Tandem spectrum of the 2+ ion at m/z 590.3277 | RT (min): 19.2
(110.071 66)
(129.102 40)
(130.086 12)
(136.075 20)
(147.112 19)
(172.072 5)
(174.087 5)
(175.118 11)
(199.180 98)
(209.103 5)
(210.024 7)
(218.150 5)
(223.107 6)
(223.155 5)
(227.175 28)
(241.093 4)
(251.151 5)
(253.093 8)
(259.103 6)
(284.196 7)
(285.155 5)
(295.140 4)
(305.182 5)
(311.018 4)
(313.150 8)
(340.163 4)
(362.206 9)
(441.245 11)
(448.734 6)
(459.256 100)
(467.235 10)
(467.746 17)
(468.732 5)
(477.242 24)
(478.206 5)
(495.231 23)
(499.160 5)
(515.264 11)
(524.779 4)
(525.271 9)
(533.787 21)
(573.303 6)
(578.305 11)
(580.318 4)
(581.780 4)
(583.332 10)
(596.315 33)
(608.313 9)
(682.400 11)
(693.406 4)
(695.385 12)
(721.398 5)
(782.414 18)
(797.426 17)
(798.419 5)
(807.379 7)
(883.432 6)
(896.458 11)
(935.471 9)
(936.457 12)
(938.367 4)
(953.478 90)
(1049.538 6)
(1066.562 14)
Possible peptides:
#1 ILGNSVHPGSAK	99%
Chemical formula: C51H86N16O16
Monoisotopic mass: 1178.6408 Da
Explained intensity: 75%
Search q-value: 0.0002
Matched peaks:
  147.112 y1 +K
  218.150 y2 +A
  305.182 y3 +S
  362.206 y4 +G
  459.256 y5 +P
  596.315 y6 +H
  695.385 y7 +V
  782.414 y8 +S
  896.458 y9 +N
  448.734 y9(2+)
  953.478 y10 +G
  477.242 y10(2+)
  1066.562 y11 +L
  533.787 y11(2+)
  227.175 b2 +IL
  284.196 b3 +G
  721.398 b7
  129.102 y1-H2O
  130.086 y1-NH3
  441.245 y5-H2O
  578.305 y6-H2O
  935.471 y10-H2O
  936.457 y10-NH3
  468.732 y10-NH3(2+)
  1049.538 y11-NH3
  524.779 y11-H2O(2+)
  525.271 y11-NH3(2+)
  199.180 a2
  693.406 a7
  172.072 internal GN
  241.093 internal GNS-H2O
  259.103 internal GNS
  285.155 internal LGN
  313.150 internal PGSA
  110.071 Imm-H

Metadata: Protease for the digest: trypsin. Measurements were performed with Q Exactive HF as the instrument.